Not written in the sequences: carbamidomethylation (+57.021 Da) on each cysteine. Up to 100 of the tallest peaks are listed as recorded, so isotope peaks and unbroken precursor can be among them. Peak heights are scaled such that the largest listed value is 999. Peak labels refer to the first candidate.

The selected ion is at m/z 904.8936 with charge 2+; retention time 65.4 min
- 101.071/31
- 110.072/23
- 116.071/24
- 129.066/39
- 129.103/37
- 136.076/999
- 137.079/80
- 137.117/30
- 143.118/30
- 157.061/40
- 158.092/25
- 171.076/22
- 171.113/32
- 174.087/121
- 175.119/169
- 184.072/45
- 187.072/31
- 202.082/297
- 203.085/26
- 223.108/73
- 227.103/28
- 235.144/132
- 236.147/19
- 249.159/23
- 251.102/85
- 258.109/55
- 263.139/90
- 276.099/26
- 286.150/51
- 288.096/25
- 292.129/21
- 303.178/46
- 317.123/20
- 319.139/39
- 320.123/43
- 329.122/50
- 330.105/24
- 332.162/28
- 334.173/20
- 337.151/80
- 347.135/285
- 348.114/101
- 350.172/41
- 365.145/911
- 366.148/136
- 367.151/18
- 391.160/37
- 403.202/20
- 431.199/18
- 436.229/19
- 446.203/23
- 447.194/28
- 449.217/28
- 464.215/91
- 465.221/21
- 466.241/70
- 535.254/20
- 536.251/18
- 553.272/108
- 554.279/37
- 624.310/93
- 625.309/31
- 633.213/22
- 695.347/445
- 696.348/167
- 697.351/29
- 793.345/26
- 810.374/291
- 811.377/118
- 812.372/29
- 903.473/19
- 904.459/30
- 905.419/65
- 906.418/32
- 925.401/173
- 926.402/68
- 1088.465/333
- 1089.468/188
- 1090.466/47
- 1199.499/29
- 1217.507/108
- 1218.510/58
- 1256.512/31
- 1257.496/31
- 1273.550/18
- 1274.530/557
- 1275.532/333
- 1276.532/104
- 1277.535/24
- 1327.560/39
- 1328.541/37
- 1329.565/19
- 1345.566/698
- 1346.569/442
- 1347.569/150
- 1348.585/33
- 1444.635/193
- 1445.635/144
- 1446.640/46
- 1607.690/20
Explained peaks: immonium Q = 101.07; int AG = 129.07; immonium Y = 136.08; immonium Y isotope = 137.08; int VA-CO = 143.12; y1-NH3 = 158.09; int VA = 171.11; a2 = 174.09; y1 = 175.12; b2-H2O = 184.07; int GQ(+0.98) = 187.07; b2 = 202.08; b2 isotope = 203.09; int SY-CO = 223.11; int YV-CO = 235.14; int YV-CO isotope = 236.15; int SY = 251.10; int AGQ(+0.98) = 258.11; int YV = 263.14; y2-NH3 = 286.15; int YQ = 292.13; y2 = 303.18; int SYV-H2O = 332.16; a3 = 337.15; b3-H2O = 347.14; int SYV = 350.17; b3 = 365.15; b3 isotope = 366.15; b3 2nd isotope = 367.15; b4-H2O = 446.20; y3-NH3 = 449.22; b4 = 464.22; b4 isotope = 465.22; y3 = 466.24; b5 = 535.25; y4 = 553.27; y4 isotope = 554.28; y5 = 624.31; y5 isotope = 625.31; y6 = 695.35; y6 isotope = 696.35; y6 2nd isotope = 697.35; y7-NH3 = 793.35; y7 = 810.37; y7 isotope = 811.38; y8 = 925.40; y8 isotope = 926.40; y9 = 1088.47; y9 isotope = 1089.47; y9 2nd isotope = 1090.47; y10-H2O = 1199.50; y10 = 1217.51; y10 isotope = 1218.51; b12 = 1256.51; y11-NH3 = 1257.50; y11 = 1274.53; y11 isotope = 1275.53; y11 2nd isotope = 1276.53; y11 3rd isotope = 1277.54; y12-H2O = 1327.56; y12-NH3 = 1328.54; y12 = 1345.57; y12 isotope = 1346.57; y12 2nd isotope = 1347.57; y13 = 1444.64; y13 isotope = 1445.64; y13 2nd isotope = 1446.64; y14 = 1607.69
Suggested sequence: NSYVAGQ(+0.98)YDDAASYQR, probability 99%
PTMs: deamidation on Q7; Molecular formula: C77H109N21O30; Calculated monoisotopic mass: 1807.7649 Da; Precursor mass error: +4.3 ppm; Backbone bonds with an ion: 14 of 15; Protein match: Glucose-6-phosphate 1-dehydrogenase (G6PD, P11413)

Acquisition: The sample under study is from Homo sapiens. Sample details: material: breast tumour tissue (FFPE) spiked with super-SILAC mix. Protease: trypsin. The peptide ions were fragmented by HCD.